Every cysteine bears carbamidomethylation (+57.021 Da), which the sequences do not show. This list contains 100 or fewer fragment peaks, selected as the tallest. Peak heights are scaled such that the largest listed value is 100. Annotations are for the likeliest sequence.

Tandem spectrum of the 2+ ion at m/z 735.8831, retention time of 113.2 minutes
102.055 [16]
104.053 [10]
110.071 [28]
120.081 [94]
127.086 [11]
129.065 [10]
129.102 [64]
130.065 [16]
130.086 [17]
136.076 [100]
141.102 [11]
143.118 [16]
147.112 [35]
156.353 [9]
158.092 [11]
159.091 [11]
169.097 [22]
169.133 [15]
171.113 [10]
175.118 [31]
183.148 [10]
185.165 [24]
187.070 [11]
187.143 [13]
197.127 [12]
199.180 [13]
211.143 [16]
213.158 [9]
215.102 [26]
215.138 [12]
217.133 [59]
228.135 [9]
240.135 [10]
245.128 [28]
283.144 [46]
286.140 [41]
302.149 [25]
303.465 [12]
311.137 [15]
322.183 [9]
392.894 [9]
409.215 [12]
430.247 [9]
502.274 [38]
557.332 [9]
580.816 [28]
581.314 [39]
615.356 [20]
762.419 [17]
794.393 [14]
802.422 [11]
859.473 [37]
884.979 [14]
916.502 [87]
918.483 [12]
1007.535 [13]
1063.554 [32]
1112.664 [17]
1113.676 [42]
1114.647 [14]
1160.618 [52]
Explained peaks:
- y1, 175.118
- y5, 502.274
- y6, 615.356
- y7, 762.419
- y8, 859.473
- y8++, 430.247
- y9, 916.502
- y10, 1063.554
- y11, 1160.618
- y11++, 580.816
- b2, 311.137
- y1-NH3, 158.092
- a2, 283.144
- internal GA, 129.065
- internal LG-CO, 143.118
- internal LG, 171.113
- internal PF-CO, 217.133
- internal PF, 245.128
- internal PFG, 302.149
- Imm-F, 120.081
- Imm-Y, 136.076
- y11++ M+1, 581.314
Matches:
1) FYPFGPFLGAQAR	confident
PTMs: none
Monoisotopic mass: 1469.7456 Da
Bond coverage: 8 of 12
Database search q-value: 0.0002
From protein: Fatty acid beta-hydroxylating cytochrome P450 (BATR1942_19655, A0ABN3ZH56)
Protein positions: 288-300
Neutral mass: 1469.752 Da
Order not fixed by the main ion series: F1-Y2, G9-A12

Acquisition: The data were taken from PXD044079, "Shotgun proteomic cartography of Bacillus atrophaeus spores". Derived from Bacillus atrophaeus ATCC 9372. Enzymatic digestion was performed using trypsin. Mass spectrometer used: Q Exactive HF.